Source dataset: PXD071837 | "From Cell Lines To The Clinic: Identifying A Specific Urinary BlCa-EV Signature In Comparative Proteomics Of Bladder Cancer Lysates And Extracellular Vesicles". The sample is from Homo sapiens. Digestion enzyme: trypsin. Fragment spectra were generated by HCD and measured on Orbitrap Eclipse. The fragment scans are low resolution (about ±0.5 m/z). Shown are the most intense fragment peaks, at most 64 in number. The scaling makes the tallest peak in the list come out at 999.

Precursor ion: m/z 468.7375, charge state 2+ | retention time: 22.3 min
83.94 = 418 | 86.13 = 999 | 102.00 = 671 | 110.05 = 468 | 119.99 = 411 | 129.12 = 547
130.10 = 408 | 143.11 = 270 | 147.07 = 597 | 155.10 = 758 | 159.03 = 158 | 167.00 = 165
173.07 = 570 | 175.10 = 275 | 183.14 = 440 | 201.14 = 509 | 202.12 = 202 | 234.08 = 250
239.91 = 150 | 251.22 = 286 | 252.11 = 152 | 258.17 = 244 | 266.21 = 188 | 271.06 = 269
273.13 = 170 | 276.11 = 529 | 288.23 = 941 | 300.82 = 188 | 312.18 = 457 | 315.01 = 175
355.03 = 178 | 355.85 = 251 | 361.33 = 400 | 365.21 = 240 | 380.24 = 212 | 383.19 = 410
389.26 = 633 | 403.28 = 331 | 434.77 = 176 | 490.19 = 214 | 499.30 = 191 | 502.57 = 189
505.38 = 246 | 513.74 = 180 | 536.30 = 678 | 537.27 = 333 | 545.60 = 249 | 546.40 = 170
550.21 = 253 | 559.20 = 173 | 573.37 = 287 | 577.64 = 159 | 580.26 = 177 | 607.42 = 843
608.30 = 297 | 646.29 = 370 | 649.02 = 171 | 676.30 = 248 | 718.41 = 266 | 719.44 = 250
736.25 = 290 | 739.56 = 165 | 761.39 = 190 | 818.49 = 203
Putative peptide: EAEAFLEK (99%)
Modifications: none | Calculated monoisotopic mass: 935.4600 Da | Precursor error: +0.5 ppm | Bonds covered: 6 of 7 | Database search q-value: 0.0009 | Protein match: Matrix metalloproteinase-28 (MMP28, Q9H239) | Location: 35-42 | Species: Homo sapiens | Residues the ladder does not order: E1-A2
Ion assignments: L/I immonium = 86.13 | a1 = 102.00 | F immonium = 119.99 | y1-H2O = 129.12 | y1 = 147.07 | a2 = 173.07 | b2-H2O = 183.14 | b2 = 201.14 | y2-H2O = 258.17 | y2 = 276.11 | b3-H2O = 312.18 | b4-H2O = 383.19 | y3 = 389.26 | y4 = 536.30 | y5 = 607.42 | y5 iso1 = 608.30 | y6-H2O = 718.41 | y6 = 736.25